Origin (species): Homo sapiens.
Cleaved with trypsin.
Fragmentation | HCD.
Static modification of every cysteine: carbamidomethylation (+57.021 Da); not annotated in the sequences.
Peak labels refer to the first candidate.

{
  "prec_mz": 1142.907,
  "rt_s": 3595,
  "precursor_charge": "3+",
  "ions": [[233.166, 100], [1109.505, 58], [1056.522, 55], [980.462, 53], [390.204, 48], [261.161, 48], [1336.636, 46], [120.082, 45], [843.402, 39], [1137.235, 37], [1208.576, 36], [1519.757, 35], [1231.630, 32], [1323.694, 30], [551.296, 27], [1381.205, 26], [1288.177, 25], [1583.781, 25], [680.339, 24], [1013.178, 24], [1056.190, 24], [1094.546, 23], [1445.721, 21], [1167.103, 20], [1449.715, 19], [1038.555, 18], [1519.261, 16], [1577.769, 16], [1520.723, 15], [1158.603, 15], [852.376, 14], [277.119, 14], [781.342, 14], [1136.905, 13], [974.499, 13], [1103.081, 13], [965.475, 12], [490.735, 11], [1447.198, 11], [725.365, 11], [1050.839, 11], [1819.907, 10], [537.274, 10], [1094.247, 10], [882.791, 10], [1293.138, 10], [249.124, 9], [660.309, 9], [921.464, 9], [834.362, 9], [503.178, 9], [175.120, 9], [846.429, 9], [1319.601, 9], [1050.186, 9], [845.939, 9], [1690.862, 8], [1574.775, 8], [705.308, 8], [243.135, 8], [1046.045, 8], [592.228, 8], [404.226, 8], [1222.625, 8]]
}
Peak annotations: 175.120 [y1], 404.226 [y3], 551.296 [y4], 680.339 [y5], 843.402 [y6], 980.462 [y7], 490.735 [y7^2], 1109.505 [y8], 1208.576 [y9], 1336.636 [y10], 1449.715 [y11], 725.365 [y11^2], 1577.769 [y12], 1690.862 [y13], 845.939 [y13^2], 1819.907 [y14], 974.499 [y15^2], 1038.555 [y16^2], 1103.081 [y17^2], 1167.103 [y18^2], 1231.630 [y19^2], 1288.177 [y20^2], 1323.694 [y21^2], 1381.205 [y22^2], 1445.721 [y23^2], 1519.261 [y24^2], 1013.178 [y24^3], 1583.781 [y25^2], 1056.190 [y25^3], 261.161 [b2], 390.204 [b3], 537.274 [b4], 781.342 [b6], 852.376 [b7], 965.475 [b8], 1046.045 [b17^2], 1319.601 [y10-NH3], 660.309 [y10-NH3^2], 1094.546 [y17-NH3^2], 1158.603 [y18-NH3^2], 1222.625 [y19-H2O^2], 1574.775 [y25-H2O^2], 834.362 [b7-H2O], 233.166 [a2], 1136.905 [p-H2O^3], 1137.235 [p-NH3^3], 243.135 [IE internal], 249.124 [EF-CO internal], 277.119 [EF internal], 120.082 [Imm-F], 1056.522 [y25^3 isotope], 1519.757 [y24^2 isotope]
Possible sequences:
- FIEFEDALEQEKKELQIQVEHYEFQTR (almost certain)
Mods: none; Calculated monoisotopic mass: 3425.6780 Da; Bond coverage: 24 of 26; Protein match: C-Jun-amino-terminal kinase-interacting protein 3 (MAPK8IP3, Q9UPT6); Position in protein: 108-134; Organism: Homo sapiens; Neutral mass: 3425.699 Da; Residues the ladder does not order: F1-I2, Q25-T26